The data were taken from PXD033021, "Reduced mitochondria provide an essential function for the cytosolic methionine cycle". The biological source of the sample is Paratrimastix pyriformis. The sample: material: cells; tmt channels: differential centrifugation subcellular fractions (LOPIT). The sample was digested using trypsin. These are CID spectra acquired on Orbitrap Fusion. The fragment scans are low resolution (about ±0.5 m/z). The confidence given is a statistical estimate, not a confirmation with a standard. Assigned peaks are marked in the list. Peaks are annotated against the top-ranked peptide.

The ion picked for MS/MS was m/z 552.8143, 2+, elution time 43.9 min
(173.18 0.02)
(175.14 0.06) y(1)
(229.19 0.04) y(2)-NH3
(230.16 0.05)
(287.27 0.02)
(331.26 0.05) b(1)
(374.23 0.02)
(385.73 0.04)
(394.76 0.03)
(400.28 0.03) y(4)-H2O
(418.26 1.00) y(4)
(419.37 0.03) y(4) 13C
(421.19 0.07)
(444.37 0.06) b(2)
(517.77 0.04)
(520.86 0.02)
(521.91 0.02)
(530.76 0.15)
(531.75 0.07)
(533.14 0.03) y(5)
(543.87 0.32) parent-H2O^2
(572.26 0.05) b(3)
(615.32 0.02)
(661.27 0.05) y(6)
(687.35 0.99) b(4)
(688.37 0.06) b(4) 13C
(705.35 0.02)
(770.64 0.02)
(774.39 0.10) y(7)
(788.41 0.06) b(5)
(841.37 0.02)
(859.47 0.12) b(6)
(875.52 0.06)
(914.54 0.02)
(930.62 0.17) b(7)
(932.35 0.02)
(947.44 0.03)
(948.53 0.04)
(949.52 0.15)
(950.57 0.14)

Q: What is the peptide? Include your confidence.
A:
  (+229.16)-TLQDTAAR, 99%

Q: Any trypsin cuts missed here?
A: None.